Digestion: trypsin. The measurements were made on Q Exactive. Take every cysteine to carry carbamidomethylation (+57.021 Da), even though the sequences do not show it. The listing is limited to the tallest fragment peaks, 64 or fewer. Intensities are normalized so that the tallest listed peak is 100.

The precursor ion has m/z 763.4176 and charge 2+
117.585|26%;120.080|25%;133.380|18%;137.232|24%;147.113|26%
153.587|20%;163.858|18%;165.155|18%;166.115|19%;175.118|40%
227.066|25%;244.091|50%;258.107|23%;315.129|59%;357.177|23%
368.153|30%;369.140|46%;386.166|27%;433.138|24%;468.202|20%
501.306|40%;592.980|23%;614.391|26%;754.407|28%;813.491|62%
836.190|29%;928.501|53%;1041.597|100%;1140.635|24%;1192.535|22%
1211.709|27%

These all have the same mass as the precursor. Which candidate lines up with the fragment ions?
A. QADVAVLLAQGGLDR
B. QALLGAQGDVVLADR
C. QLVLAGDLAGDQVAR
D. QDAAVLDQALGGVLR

D, that is, QDAAVLDQALGGVLR. Ion types: b and y; matched: 4 for A, 1 for B, 1 for C and 9 for D.

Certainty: 0.99
Marked peaks: 175.118 = y1; 501.306 = y5; 614.391 = y6; 813.491 = y8; 1041.597 = y10; 1211.709 = y12; 244.091 = b2; 315.129 = b3; 386.166 = b4; 227.066 = b2-NH3; 368.153 = b4-H2O; 369.140 = b4-NH3; 468.202 = b5-NH3; 754.407 = parent-H2O(2+); 258.107 = internal-DAA; 357.177 = internal-LDQ